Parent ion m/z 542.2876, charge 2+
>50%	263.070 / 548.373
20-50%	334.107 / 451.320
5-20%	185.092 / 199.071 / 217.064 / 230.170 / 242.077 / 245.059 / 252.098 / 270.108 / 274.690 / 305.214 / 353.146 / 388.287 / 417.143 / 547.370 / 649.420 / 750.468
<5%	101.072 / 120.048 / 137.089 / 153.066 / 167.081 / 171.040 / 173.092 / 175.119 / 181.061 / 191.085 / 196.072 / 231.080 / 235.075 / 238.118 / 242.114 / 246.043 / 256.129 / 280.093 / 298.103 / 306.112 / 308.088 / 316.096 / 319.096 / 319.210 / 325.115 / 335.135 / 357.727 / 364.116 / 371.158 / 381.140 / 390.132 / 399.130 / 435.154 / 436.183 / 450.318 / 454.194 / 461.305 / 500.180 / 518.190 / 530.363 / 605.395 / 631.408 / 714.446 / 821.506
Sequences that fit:
* M(+15.99)DATTPK(+304.21)	99%
Mods: oxidation on M1 and a TMTpro tag on K7 | Calculated mass: 1082.5603 Da | Intensity explained: 72% | Backbone bonds with an ion: 5 of 6 | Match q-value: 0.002 | Observed mass: 1082.561 Da
Peak annotations:
mz,ion
120.05,a1
173.09,internal AT
199.07,b2-64
235.08,a2
245.06,b2-18
263.07,b2
270.11,b3-64
305.21,tag ion
306.11,a3
316.10,b3-18
334.11,b3
371.16,b4-64
417.14,b4-18
435.15,b4
451.32,y1
518.19,b5-18
530.36,y2-18
548.37,y2
631.41,y3-18
649.42,y3
750.47,y4
821.51,y5

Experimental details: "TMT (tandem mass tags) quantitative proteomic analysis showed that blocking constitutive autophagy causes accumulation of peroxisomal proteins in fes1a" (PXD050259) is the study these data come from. Derived from Arabidopsis thaliana. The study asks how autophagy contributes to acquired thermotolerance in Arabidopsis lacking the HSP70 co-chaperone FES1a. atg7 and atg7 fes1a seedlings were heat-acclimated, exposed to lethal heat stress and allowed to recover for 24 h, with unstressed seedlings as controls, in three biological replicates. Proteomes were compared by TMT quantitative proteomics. The sample: material: seedlings; medium: MS solid medium. For digestion, trypsin was used. Fragmentation by HCD; spectra measured on Q Exactive HF.